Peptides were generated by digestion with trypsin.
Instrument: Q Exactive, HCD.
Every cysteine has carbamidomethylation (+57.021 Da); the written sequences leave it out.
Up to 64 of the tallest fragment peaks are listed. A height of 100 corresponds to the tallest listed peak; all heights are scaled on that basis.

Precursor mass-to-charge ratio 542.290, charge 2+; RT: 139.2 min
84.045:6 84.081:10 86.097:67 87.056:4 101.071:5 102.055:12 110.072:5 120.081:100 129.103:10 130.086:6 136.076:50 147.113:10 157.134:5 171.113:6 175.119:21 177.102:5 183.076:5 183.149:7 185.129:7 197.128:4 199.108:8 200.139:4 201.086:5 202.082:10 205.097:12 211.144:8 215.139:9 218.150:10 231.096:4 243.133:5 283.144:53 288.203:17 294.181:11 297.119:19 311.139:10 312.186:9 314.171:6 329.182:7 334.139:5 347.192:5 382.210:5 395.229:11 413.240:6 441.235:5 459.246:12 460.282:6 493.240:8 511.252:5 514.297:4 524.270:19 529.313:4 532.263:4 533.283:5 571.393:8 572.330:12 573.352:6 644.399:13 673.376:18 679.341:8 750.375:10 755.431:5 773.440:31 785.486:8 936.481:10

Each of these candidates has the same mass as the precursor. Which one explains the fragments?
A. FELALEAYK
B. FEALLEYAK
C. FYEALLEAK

C, FYEALLEAK.

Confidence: 99%
Fragment ions: 84.045 (immonium E-H2O); 84.081 (immonium K-NH3); 86.097 (immonium L/I); 102.055 (immonium E); 120.081 (immonium F); 129.103 (y1-H2O); 130.086 (y1-NH3); 136.076 (immonium Y); 147.113 (y1); 157.134 (int. AL-CO); 183.076 (int. EA-H2O); 185.129 (int. AL); 200.139 (y2-H2O); 201.086 (int. EA); 215.139 (int. LE-CO); 218.150 (y2); 243.133 (int. LE); 283.144 (a2); 311.139 (b2); 314.171 (int. EAL); 329.182 (y3-H2O); 347.192 (y3); 533.283 (precursor-H2O++); 644.399 (y6); 755.431 (y7-H2O); 773.440 (y7)